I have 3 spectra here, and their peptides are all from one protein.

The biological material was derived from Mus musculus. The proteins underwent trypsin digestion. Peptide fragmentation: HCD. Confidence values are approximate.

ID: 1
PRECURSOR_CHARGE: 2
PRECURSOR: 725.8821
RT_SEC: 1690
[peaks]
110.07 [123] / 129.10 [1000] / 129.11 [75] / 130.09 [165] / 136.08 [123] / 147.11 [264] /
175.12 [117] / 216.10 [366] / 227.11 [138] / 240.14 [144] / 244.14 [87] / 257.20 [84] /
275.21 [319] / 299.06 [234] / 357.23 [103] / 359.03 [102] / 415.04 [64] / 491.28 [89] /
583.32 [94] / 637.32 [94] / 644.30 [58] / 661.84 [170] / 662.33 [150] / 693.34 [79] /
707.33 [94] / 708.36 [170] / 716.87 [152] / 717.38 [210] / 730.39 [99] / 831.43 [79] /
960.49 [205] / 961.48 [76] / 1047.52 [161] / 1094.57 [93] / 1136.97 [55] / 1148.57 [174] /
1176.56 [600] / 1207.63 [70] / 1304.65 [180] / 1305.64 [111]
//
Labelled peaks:
m/z 129.10: y1-H2O
m/z 129.11: imm R
m/z 130.09: y1-NH3
m/z 147.11: y1
m/z 227.11: b2-NH3
m/z 244.14: b2
m/z 257.20: y2-H2O
m/z 275.21: y2
m/z 357.23: b3
m/z 491.28: y4
m/z 583.32: b5
m/z 716.87: parent-H2O 2+
m/z 717.38: parent-NH3 2+
m/z 730.39: b6
m/z 831.43: b7
m/z 960.49: b8
m/z 1047.52: b9
m/z 1148.57: a10
m/z 1176.56: b10
m/z 1207.63: y10
m/z 1304.65: b11
Peptide matches: {"SRLPEFTESEKK": 0.99}

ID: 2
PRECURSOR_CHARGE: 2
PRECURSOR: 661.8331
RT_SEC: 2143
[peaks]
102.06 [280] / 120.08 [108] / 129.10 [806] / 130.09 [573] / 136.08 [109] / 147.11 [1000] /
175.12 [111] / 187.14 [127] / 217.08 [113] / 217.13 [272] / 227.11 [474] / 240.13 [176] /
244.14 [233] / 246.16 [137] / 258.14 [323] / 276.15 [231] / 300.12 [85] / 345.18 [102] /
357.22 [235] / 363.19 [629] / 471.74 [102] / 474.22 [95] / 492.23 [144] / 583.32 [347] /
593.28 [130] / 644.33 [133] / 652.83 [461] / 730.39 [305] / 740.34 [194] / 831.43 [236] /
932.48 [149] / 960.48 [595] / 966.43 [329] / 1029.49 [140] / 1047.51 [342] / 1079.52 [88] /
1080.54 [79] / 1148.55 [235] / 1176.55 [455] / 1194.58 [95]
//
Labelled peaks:
m/z 102.06: imm E
m/z 120.08: imm F
m/z 129.10: y1-H2O
m/z 130.09: y1-NH3
m/z 147.11: y1
m/z 217.08: internal ES
m/z 227.11: b2-NH3
m/z 244.14: b2
m/z 258.14: y2-H2O
m/z 276.15: y2
m/z 345.18: y3-H2O
m/z 357.22: b3
m/z 363.19: y3
m/z 471.74: b8-H2O 2+
m/z 474.22: y4-H2O
m/z 492.23: y4
m/z 583.32: b5
m/z 593.28: y5
m/z 652.83: parent-H2O 2+
m/z 730.39: b6
m/z 740.34: y6
m/z 831.43: b7
m/z 932.48: a8
m/z 960.48: b8
m/z 966.43: y8
m/z 1029.49: b9-H2O
m/z 1047.51: b9
m/z 1079.52: y9
m/z 1148.55: a10
m/z 1176.55: b10
Peptide matches: {"SRLPEFTESEK": 0.99}

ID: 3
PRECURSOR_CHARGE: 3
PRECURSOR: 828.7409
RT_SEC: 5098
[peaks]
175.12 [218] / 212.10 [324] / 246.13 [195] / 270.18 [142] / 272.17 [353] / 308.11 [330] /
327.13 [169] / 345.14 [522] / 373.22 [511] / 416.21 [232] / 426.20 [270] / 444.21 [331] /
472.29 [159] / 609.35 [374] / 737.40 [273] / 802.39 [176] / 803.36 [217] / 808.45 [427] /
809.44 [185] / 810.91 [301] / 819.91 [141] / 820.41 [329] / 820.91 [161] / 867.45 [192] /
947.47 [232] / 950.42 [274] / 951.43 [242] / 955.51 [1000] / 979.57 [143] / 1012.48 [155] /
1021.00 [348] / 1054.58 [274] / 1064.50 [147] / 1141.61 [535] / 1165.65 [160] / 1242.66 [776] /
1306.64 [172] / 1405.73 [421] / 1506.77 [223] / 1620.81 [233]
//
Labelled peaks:
m/z 175.12: y1
m/z 212.10: b3-H2O
m/z 272.17: y2
m/z 308.11: internal FC[Carbamidomethyl]
m/z 327.13: b4-H2O
m/z 345.14: b4
m/z 373.22: y3
m/z 416.21: a5
m/z 426.20: b5-H2O
m/z 444.21: b5
m/z 472.29: y4
m/z 609.35: y5
m/z 737.40: y6
m/z 802.39: y14-NH3 2+
m/z 808.45: y7
m/z 810.91: y14 2+
m/z 867.45: y15 2+
m/z 947.47: y16 2+
m/z 955.51: y8
m/z 1012.48: y17-NH3 2+
m/z 1021.00: y17 2+
m/z 1054.58: y9
m/z 1141.61: y10
m/z 1242.66: y11
m/z 1405.73: y12
m/z 1506.77: y13
m/z 1620.81: y14
Peptide matches: {"GTADVFC[Carbamidomethyl]INTYTSVFAQHVTPR": 0.99}

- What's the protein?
  Lactase/phlorizin hydrolase (Lct, F8VPT3).